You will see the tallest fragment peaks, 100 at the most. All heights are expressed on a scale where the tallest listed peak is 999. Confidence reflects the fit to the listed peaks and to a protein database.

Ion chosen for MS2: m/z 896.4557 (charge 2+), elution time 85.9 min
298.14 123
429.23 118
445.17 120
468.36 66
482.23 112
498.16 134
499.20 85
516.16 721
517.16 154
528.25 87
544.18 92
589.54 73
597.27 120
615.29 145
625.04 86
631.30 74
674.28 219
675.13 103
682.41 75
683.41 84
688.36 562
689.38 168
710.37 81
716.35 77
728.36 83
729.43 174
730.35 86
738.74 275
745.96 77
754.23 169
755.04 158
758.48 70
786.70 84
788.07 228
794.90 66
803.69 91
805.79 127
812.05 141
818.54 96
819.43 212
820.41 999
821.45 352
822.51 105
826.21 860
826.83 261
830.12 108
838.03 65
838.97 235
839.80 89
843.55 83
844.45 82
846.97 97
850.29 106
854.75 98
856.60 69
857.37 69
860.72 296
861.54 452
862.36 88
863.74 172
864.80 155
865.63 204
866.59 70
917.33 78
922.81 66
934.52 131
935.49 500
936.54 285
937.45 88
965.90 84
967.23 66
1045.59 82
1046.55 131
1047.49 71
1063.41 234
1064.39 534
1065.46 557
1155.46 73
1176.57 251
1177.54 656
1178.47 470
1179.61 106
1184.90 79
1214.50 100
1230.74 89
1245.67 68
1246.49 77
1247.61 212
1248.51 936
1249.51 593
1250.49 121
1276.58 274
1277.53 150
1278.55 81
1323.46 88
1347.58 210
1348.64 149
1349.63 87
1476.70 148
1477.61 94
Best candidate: DTVEVALEDK[Label:2H(4)]GDSTFR[Label:13C(6)]
Probability: 99%
PTMs: a SILAC label on K10 and a heavy SILAC label on R16 | Monoisotopic mass: 1790.8932 Da | Precursor mass error: +2.1 ppm | Organism: Homo sapiens | Measured neutral mass: 1790.897 Da
Assigned peaks: 298.14 [b3-H2O]; 429.23 [y3]; 445.17 [b4]; 468.36 [y8 2+]; 498.16 [y4-H2O]; 516.16 [y4]; 517.16 [y4 13C]; 544.18 [b5]; 589.54 [y10 2+]; 597.27 [b6-H2O]; 615.29 [b6]; 625.04 [y11 2+]; 631.30 [y5]; 674.28 [y12 2+]; 682.41 [b13 2+]; 688.36 [y6]; 689.38 [y6 13C]; 710.37 [b7-H2O]; 728.36 [b7]; 820.41 [y7]; 821.45 [y7 13C]; 838.97 [y15 2+]; 857.37 [b8]; 917.33 [y8-H2O]; 935.49 [y8]; 936.54 [y8 13C]; 1064.39 [y9]; 1177.54 [y10]; 1178.47 [y10 13C]; 1248.51 [y11]; 1249.51 [y11 13C]; 1276.58 [b12]; 1277.53 [b12 13C]; 1347.58 [y12]; 1348.64 [y12 13C]; 1476.70 [y13]; 1477.61 [y13 13C]

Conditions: Sample origin: Homo sapiens. Enzyme: trypsin. Run on LTQ Orbitrap Velos, fragmented with CID. Low-resolution MS/MS; allow 0.5 m/z on fragment masses.